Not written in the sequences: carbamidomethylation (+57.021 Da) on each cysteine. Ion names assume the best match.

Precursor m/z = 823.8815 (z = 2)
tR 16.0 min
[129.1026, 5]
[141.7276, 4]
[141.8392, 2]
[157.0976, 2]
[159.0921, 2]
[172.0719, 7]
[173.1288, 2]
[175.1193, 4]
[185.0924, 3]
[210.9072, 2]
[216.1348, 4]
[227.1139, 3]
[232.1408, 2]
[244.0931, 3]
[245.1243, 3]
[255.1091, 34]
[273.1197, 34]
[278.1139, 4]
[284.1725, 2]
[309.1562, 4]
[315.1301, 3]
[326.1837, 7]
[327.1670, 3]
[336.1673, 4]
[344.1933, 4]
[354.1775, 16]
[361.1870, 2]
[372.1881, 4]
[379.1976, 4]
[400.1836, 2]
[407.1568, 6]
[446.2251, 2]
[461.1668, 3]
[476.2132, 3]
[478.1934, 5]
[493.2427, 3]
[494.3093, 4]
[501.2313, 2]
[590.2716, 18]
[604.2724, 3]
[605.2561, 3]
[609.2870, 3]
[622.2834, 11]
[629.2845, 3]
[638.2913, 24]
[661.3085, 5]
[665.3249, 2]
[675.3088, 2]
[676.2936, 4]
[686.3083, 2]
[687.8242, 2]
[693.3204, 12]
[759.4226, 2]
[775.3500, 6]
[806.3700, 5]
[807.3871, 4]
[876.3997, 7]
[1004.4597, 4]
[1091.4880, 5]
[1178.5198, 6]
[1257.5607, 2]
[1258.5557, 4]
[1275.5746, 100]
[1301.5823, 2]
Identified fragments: 175.1193 -> y1, 232.1408 -> y2, 590.2716 -> y5, 661.3085 -> y6, 775.3500 -> y7, 876.3997 -> y8, 1004.4597 -> y9, 1091.4880 -> y10, 1178.5198 -> y11, 1275.5746 -> y12, 638.2913 -> y12²⁺, 687.8242 -> y13²⁺, 172.0719 -> b2, 273.1197 -> b3, 372.1881 -> b4, 1257.5607 -> y12-H2O, 1258.5557 -> y12-NH3, 629.2845 -> y12-H2O²⁺, 255.1091 -> b3-H2O, 354.1775 -> b4-H2O, 245.1243 -> a3, 344.1933 -> a4, 157.0976 -> int. PS-CO, 185.0924 -> int. PS, 400.1836 -> int. PSSQ, 501.2313 -> int. PSSQT
Suggested sequence: GNTVPSSQTNAPTCGR [very strong]
Molecular formula: C64H107N23O26S; Theoretical neutral mass: 1645.7478 Da; Precursor error: +0.4 ppm; Bonds covered: 12 of 15; Residues whose order the peaks leave open: G1-N2, P12-C14

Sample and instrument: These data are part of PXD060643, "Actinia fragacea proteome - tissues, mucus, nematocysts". In terms of species, the sample is from Actinia fragacea. Digested with trypsin. The instrument was Q Exactive HF, and the fragmentation method was HCD.